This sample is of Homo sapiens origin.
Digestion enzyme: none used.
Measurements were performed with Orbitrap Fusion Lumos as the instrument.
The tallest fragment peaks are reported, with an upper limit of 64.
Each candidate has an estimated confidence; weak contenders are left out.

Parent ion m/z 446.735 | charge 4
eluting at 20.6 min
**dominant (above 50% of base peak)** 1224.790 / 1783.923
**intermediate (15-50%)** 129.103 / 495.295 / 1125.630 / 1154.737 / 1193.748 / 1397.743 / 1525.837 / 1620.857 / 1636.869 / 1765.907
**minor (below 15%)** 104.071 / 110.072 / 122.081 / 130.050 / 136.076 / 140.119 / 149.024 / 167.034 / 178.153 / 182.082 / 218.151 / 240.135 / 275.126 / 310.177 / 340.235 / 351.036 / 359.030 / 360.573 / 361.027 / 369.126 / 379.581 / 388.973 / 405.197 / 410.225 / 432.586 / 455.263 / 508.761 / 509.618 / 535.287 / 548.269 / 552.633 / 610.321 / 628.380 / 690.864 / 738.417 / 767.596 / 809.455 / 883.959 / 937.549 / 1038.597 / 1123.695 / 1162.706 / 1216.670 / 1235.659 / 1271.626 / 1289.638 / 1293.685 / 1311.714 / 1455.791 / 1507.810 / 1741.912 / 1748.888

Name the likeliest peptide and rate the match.
[Acetyl]-SEKSGQSTKAKDGKKY [high, 99%]

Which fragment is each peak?
  182.082 y1
  310.177 y2
  495.295 y4
  610.321 y5
  738.417 y6
  809.455 y7
  937.549 y8
  1038.597 y9
  1125.630 y10
  1397.743 y13
  1525.837 y14
  130.050 b1
  1289.638 b12
  1293.685 y12-NH3
  690.864 y13-NH3^2
  1636.869 y15-H2O
  1271.626 b12-H2O
  1783.923 p
  136.076 Imm-Y

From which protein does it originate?
Protein PRRC2C (PRRC2C, Q9Y520), residues 2 to 17.

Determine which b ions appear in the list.
b1 and b12.